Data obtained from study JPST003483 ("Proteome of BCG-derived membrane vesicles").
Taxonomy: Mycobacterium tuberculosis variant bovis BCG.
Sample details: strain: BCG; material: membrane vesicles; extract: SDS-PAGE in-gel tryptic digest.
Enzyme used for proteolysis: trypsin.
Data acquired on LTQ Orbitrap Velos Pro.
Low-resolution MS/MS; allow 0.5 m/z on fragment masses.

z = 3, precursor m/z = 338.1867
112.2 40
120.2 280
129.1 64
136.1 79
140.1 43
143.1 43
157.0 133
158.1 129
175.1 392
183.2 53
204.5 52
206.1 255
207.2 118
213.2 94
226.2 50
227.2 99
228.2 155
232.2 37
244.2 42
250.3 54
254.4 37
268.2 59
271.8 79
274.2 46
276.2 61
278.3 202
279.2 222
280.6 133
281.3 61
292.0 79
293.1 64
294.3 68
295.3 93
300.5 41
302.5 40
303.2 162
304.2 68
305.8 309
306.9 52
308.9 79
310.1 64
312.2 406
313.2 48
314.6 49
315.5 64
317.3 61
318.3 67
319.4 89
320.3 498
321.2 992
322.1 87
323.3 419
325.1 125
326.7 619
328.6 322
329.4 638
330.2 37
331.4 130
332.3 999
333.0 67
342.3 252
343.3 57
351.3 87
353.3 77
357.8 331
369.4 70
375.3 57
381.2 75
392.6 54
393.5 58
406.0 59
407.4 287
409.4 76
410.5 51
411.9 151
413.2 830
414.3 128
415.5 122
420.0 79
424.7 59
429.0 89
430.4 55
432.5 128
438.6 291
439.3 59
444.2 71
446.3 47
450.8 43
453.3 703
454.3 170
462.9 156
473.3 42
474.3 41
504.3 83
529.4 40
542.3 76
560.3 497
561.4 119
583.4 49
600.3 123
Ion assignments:
| m/z | ion |
|---|---|
| 332.3 | precursor-H2O+++ |
| 413.2 | y_3 |
| 453.3 | b_4 |
| 560.3 | y_4 |
| 312.2 | y_2 |
| 175.1 | y_1 |
| 120.2 | imm F |
| 454.3 | b_4 13C |
| 228.2 | b_2 |
| 414.3 | y_3 13C |
| 600.3 | b_5 |
| 561.4 | y_4 13C |
| 227.2 | b_4++ |
| 429.0 | y_7++ |
| 351.3 | b_6++ |
| 129.1 | a_1 |
Proposed sequence: RAPQFTHR - 99%
Formula: C44H69N17O11
Monoisotopic mass: 1011.5362 Da
Backbone bonds with an ion: 6 of 7
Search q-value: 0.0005
Taxon: Mycobacterium tuberculosis
Neutral mass: 1011.538 Da
Stretches of unproven order: P3-Q4